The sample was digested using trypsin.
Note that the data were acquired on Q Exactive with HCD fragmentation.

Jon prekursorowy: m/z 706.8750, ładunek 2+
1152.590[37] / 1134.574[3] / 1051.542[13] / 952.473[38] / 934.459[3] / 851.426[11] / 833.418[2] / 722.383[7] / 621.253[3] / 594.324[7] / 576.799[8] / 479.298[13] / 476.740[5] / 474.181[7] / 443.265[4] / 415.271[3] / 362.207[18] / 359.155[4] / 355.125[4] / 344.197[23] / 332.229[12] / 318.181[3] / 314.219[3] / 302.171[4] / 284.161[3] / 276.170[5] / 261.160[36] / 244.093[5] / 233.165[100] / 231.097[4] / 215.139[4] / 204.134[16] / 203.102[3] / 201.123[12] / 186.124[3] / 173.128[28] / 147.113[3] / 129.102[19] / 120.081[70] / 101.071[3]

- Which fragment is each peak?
  147.113 → y1 +K
204.134 → y2 +G
332.229 → y3 +K
479.298 → y4 +F
594.324 → y5 +D
722.383 → y6 +Q
851.426 → y7 +E
952.473 → y8 +T
476.740 → y8^2
1051.542 → y9 +V
1152.590 → y10 +T
576.799 → y10^2
261.160 → b2 +FI
362.207 → b3 +T
934.459 → b8
129.102 → y1-H2O
186.124 → y2-H2O
314.219 → y3-H2O
833.418 → y7-H2O
1134.574 → y10-H2O
344.197 → b3-H2O
443.265 → b4-H2O
233.165 → a2
173.128 → internal TV-CO
201.123 → internal TV
203.102 → internal TE-CO
215.139 → internal IT
231.097 → internal TE
244.093 → internal QD
276.170 → internal FK
284.161 → internal TVT-H2O
302.171 → internal TVT
359.155 → internal TEQ
474.181 → internal TEQD
101.071 → immonium Q
120.081 → immonium F

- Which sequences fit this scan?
  - FITVTEQDFKGK (prob. 99%)

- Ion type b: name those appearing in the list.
  b2, b3 and b8.